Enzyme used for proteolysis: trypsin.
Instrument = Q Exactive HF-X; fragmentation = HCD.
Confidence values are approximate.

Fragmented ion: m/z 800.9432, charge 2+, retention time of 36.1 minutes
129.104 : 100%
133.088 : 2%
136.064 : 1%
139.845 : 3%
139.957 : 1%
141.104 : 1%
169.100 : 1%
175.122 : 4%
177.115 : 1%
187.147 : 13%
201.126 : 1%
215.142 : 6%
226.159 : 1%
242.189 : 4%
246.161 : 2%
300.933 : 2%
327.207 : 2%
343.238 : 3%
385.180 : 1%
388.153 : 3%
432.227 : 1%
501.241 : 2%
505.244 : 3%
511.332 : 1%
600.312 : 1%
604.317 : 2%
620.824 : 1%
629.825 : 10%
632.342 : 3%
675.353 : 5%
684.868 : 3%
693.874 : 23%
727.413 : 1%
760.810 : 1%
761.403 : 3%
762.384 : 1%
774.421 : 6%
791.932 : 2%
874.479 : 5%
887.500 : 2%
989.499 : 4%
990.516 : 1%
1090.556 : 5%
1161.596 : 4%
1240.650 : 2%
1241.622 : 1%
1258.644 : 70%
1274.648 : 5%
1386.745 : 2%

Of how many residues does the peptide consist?
A total of 14 residues.

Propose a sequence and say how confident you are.
TLKPATDIETVQER
Certainty: secure

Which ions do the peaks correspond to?
m/z 175.122: y(1)
m/z 432.227: y(3)
m/z 632.342: y(5)
m/z 874.479: y(7)
m/z 989.499: y(8)
m/z 1090.556: y(9)
m/z 1161.596: y(10)
m/z 1258.644: y(11)
m/z 629.825: y(11)^2
m/z 1386.745: y(12)
m/z 693.874: y(12)^2
m/z 215.142: b(2)
m/z 343.238: b(3)
m/z 511.332: b(5)
m/z 727.413: b(7)
m/z 1240.650: y(11)-H2O
m/z 1241.622: y(11)-NH3
m/z 620.824: y(11)-H2O^2
m/z 684.868: y(12)-H2O^2
m/z 187.147: a(2)
m/z 791.932: precursor-H2O^2
m/z 141.104: int(PA-CO)
m/z 169.100: int(PA)
m/z 201.126: int(TV)
m/z 226.159: int(KP)
m/z 242.189: int(LK)
m/z 385.180: int(PATD)

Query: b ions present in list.
b2, b3, b5 and b7.

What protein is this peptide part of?
Endonuclease MutS2 (mutSB, A0A1D2L830, Brochothrix thermosphacta), residues 33 to 46.

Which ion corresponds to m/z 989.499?
The peak at m/z 989.499 belongs to y(8), i.e. the last 8 residues (DIETVQER), charge 1+.